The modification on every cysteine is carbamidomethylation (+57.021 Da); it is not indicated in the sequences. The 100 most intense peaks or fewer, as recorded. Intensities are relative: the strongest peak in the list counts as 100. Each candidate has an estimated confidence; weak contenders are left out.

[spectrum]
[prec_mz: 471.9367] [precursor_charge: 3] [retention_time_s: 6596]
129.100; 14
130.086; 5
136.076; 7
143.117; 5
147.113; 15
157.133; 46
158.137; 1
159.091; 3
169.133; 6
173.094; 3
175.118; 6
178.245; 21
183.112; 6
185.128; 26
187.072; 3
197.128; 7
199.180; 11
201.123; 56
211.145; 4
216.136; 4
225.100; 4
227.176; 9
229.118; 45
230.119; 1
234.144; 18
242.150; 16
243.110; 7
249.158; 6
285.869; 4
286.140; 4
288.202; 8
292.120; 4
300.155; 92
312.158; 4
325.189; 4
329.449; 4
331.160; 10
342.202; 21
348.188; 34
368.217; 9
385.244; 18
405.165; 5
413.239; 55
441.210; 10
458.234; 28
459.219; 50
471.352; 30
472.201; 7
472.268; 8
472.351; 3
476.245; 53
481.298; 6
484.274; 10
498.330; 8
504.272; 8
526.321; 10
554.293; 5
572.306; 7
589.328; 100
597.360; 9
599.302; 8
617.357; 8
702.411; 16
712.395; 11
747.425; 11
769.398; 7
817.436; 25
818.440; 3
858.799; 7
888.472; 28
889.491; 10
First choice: ALDILADILQNSK [0.99]
Elemental formula: C62H108N16O21
Calculated mass: 1412.7875 Da
Error: +0.5 ppm
Explained intensity: 74%
Bond coverage: 11 of 12
Protein match: Mitochondrial-processing peptidase subunit beta (g.26414, A0A1B6GLP2)
Peak assignments: 130.09 is y1-NH3+, 147.11 is y1+, 157.13 is a2+, 158.14 is a2+ 13C, 185.13 is b2+, 187.07 is int AD, 199.18 is int IL-CO, 201.12 is int LD-CO, 216.14 is y2-H2O+, 227.18 is int IL, 229.12 is int LD, 230.12 is int LD 13C, 234.14 is y2+, 242.15 is int LQ, 243.11 is int QN, 300.16 is b3+, 331.16 is y3-NH3+, 342.20 is int LDI, 348.19 is y3+, 385.24 is a4+, 413.24 is b4+, 458.23 is y4-H2O+, 459.22 is y4-NH3+, 476.25 is y4+, 498.33 is a5+, 526.32 is b5+, 572.31 is y5-NH3+, 589.33 is y5+, 597.36 is b6+, 702.41 is y6+, 817.44 is y7+, 818.44 is y7+ 13C, 888.47 is y8+

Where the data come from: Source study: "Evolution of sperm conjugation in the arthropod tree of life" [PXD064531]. Conditions of this sample: organism: Cuerna striata; material: spermatostyles (pooled from several males); extract: SDS-PAGE gel slice, in-gel tryptic digest; fraction: gel slice 4. Proteins were cut into peptides with trypsin. These spectra were measured on Orbitrap Fusion Lumos.